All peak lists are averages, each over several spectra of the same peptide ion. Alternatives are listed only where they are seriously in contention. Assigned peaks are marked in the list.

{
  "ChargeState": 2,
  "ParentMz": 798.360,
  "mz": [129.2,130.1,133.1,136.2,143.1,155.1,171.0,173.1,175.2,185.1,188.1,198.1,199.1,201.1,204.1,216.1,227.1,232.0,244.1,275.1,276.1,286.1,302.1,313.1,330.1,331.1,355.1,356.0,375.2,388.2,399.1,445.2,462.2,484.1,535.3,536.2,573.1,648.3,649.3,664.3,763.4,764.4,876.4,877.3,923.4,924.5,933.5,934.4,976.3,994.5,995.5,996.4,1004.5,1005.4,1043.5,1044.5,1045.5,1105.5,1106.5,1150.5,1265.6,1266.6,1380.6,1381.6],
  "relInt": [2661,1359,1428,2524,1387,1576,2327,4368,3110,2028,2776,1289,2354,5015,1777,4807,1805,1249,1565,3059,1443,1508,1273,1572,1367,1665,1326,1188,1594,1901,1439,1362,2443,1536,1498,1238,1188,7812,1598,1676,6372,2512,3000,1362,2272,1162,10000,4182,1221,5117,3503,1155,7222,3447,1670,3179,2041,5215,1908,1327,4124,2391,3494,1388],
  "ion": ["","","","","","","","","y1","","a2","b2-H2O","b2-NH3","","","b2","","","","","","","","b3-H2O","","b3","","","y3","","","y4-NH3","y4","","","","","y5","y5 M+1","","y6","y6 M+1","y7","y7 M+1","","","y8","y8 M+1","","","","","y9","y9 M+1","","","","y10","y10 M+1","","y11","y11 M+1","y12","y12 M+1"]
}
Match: NTDC(cam)TAGLDWSSIR [very strong]
Modified residues: carbamidomethylation on C4 | Molecular formula: C65H102N20O25S | Calculated monoisotopic mass: 1594.7046 Da | Bond coverage: 11 of 13 | Order taken from the database: N1-T2, S12-I13

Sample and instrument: This one is from Zea mays. Precursors were fragmented using HCD. Fragment masses are of low resolution, good to about 0.5 m/z.